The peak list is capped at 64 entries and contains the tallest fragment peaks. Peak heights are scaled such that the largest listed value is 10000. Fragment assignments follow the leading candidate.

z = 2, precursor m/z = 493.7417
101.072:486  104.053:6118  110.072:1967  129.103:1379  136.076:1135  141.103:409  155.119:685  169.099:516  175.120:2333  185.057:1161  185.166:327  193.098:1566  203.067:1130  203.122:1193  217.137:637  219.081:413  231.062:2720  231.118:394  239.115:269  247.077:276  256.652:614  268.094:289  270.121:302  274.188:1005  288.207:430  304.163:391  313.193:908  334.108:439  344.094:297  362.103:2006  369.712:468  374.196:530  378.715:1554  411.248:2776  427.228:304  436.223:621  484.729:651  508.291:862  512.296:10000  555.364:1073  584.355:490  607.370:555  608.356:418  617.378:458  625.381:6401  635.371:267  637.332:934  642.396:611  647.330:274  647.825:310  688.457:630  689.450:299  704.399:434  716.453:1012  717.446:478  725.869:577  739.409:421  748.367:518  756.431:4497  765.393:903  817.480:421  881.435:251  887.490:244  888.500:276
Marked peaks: 175.120 (y1), 274.188 (y2), 411.248 (y3), 512.296 (y4), 256.652 (y4++), 625.381 (y5), 313.193 (y5++), 378.715 (y6++), 231.062 (b2), 362.103 (b3), 607.370 (y5-H2O), 608.356 (y5-NH3), 369.712 (y6-H2O++), 344.094 (b3-H2O), 203.067 (a2), 334.108 (a3), 219.081 (internal DM-CO), 239.115 (internal TH), 247.077 (internal DM), 104.053 (immonium M), 110.072 (immonium H)
Sequence: DDMLTHVR
ID confidence: 0.99
Elemental formula: C40H67N13O14S | Monoisotopic mass: 985.4651 Da | Precursor error: +3.8 ppm | Specificity: one end was not made by the enzyme | Residues the ladder does not order: none

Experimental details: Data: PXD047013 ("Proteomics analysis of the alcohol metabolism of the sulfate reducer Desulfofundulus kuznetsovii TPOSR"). The sample was prepared from Desulfofundulus sp. TPOSR. Cell pellets sonicated in Tris-HCl, reduced (DTT), denatured (urea), alkylated (acrylamide), protein aggregation capture on magnetic beads, trypsin digestion, C8 cleanup; nanoLC C18 50 min gradient, Orbitrap Exploris 480 MS/MS, label-free quantification. Experimental condition: strain: TPOSR (DSM 110707); genome: GCF_011393055.1; material: cells; treatment: lactate (20 mM) as electron donor; time: mid-exponential phase. The enzyme used for digestion was trypsin. These are HCD spectra acquired on Orbitrap Exploris 480.